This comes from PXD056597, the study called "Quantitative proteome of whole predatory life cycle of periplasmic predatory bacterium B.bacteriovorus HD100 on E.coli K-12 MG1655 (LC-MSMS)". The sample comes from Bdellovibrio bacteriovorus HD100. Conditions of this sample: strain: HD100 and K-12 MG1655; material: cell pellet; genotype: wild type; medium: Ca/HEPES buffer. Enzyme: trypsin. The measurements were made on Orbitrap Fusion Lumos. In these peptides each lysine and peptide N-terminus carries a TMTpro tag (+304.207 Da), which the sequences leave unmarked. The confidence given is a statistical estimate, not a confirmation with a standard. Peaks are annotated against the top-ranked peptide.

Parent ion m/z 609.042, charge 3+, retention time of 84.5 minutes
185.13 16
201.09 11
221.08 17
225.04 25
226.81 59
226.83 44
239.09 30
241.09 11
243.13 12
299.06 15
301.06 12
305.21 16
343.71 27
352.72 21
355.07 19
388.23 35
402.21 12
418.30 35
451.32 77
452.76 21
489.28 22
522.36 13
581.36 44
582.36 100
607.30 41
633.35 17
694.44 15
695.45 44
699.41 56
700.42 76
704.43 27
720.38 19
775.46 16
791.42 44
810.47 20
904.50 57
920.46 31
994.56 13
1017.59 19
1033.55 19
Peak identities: {"y1": 451.32, "y2": 582.36, "y3": 695.45, "b1": 418.30, "b4": 704.43, "b5": 775.46, "b6": 904.50, "b7": 1017.59, "cleaved tag": 305.21}
Candidate peptides:
1. IGTQAELLIMK (confident, 99%)
Theoretical neutral mass: 1824.1040 Da
Explained intensity: 32%
Source protein: Cation efflux system protein, AcrB/AcrD/AcrF family protein (Bd2226, Q6ML00)
Observed mass: 1824.104 Da